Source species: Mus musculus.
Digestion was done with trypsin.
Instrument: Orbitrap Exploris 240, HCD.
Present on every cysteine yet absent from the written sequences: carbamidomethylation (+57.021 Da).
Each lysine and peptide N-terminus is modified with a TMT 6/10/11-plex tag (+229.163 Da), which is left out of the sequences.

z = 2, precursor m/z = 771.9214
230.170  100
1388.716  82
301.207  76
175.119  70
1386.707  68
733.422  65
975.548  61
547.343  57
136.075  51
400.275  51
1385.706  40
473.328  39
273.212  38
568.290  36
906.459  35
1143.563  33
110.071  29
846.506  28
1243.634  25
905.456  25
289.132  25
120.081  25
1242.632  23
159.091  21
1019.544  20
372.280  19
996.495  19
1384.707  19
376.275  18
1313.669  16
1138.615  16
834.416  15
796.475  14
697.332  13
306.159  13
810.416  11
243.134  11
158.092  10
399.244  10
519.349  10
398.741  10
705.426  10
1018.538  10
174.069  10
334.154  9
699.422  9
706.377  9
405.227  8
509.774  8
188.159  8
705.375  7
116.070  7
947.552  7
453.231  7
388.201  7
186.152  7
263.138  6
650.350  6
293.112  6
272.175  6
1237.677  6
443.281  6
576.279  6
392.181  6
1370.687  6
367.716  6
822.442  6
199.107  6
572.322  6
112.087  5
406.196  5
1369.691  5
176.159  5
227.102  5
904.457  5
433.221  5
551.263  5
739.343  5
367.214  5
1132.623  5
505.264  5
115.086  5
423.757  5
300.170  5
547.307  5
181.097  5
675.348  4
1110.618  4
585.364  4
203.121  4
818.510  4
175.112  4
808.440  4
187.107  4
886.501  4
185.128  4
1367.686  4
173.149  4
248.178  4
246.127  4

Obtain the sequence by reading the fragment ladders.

A precursor at m/z 771.9214 with charge 2+ means a neutral mass of 1541.828 Da.

y series, C-terminal residue first, counted from water plus a proton (19.018):
y1 175.119: +156.101 = R
y2 306.159: +131.040 = M
y3 405.227: +99.068 = V
y4 568.290: +163.063 = Y
y5 697.332: +129.042 = E
y6 810.416: +113.084 = L/I
y7 996.495: +186.079 = W
y8 1143.563: +147.068 = F
y9 1242.632: +99.069 = V
Subtract the last y ion from the whole peptide (MH+): 300.20 = A with the terminal +229.16

For the b series, read from the N-terminus and start from a proton (1.007):
b1 301.207: +300.200 = A with the terminal +229.16
b2 400.275: +99.068 = V
b3 547.343: +147.068 = F
b4 733.422: +186.079 = W
b5 846.506: +113.084 = L/I
b6 975.548: +129.042 = E
b7 1138.615: +163.067 = Y
b8 1237.677: +99.062 = V
MH+ - H2O - last b ion: 287.15 = a gap that could be M + R

The peptide in the match is AVFWIEYVMR, at 1541.827 Da by calculation. Note that the steps do not separate L from I.

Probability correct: 0.99
Explained peaks: 112.087: immonium R-NH3, 120.081: immonium F, 136.075: immonium Y, 158.092: y1-NH3+, 159.091: immonium W, 175.119: y1+, 230.170: whole tag, 243.134: IE internal, 263.138: YV internal, 272.175: WI-CO internal, 273.212: a1+, 289.132: y2-NH3+, 293.112: EY internal, 300.170: WI internal, 301.207: b1+, 306.159: y2+, 334.154: FW internal, 372.280: a2+, 388.201: y3-NH3+, 392.181: EYV internal, 400.275: b2+, 405.227: y3+, 406.196: IEY internal, 433.221: VFW internal, 505.264: IEYV internal, 519.349: a3+, 547.343: b3+, 551.263: y4-NH3+, 568.290: y4+, 576.279: FWIE internal, 697.332: y5+, 705.426: a4+, 733.422: b4+, 810.416: y6+, 818.510: a5+, 846.506: b5+, 947.552: a6+, 975.548: b6+, 996.495: y7+, 1110.618: a7+, 1138.615: b7+, 1143.563: y8+, 1237.677: b8+, 1242.632: y9+, 1243.634: y9+ iso1
Probable co-eluting peptide: NVFDEAILAALEPPEPK/3 at m/z 771.10, with 376.275: y1+, 443.281: b2+, 473.328: y2+, 699.422: y4+, 705.375: b4+, 796.475: y5+, 834.416: b5+, 905.456: b6+, 1018.538: b7+